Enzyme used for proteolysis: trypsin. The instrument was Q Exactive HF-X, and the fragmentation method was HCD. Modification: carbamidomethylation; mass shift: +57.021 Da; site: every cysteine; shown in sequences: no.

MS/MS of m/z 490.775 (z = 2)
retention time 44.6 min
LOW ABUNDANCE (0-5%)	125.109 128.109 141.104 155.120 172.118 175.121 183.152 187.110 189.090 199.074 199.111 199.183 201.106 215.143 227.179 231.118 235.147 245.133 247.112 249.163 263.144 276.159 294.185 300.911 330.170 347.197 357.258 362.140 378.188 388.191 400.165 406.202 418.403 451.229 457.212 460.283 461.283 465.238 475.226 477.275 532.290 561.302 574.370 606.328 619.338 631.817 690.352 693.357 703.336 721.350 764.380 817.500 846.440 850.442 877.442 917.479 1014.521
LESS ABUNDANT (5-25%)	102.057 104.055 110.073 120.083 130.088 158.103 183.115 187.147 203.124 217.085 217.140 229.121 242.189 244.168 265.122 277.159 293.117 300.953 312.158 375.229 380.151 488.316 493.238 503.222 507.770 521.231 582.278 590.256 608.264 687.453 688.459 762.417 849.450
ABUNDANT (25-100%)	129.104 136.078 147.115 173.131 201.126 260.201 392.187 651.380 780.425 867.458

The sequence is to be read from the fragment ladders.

Charge 2+ and m/z 490.775 put the neutral mass of the precursor at 979.535 Da.

The y series is read from the C-terminus and starts from water plus a proton (19.018):
y1 147.115: +128.097 = K
y2 260.201: +113.086 = L/I
y3 375.229: +115.028 = D
y4 488.316: +113.087 = L/I
y5 651.380: +163.064 = Y
y6 780.425: +129.045 = E
y7 867.458: +87.033 = S
MH+ minus the last y ion: 113.08 = L/I

Beginning at a proton (1.007), read the b ions from the N-terminus:
b2 201.126: +200.119 = a mass that would fit L/I + S, or T + V
b3 330.170: +129.044 = E
b4 493.238: +163.068 = Y
b5 606.328: +113.090 = L/I
b6 721.350: +115.022 = D
From the final b ion to the full peptide (MH+, water subtracted): 241.18 = a mass that would fit K + L/I

ISEYLDIK, calculated mass 979.523 Da, is the peptide that was matched. Note that the steps do not separate L from I.

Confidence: 99%
Marked peaks:
  147.12 y1
  260.20 y2
  375.23 y3
  488.32 y4
  651.38 y5
  780.43 y6
  867.46 y7
  201.13 b2
  330.17 b3
  493.24 b4
  606.33 b5
  721.35 b6
  129.10 y1-H2O
  130.09 y1-NH3
  242.19 y2-H2O
  762.42 y6-H2O
  849.45 y7-H2O
  183.12 b2-H2O
  312.16 b3-H2O
  475.23 b4-H2O
  703.34 b6-H2O
  173.13 a2
  465.24 a4
  693.36 a6
  189.09 internal SE-CO
  199.07 internal SE-H2O
  217.09 internal SE
  229.12 internal LD
  249.16 internal YL-CO
  265.12 internal EY-CO
  277.16 internal YL
  293.12 internal EY
  362.14 internal SEY-H2O
  380.15 internal SEY
  388.19 internal EYL-H2O
  392.19 internal YLD
  406.20 internal EYL
  521.23 internal EYLD
  102.06 imm. E
  136.08 imm. Y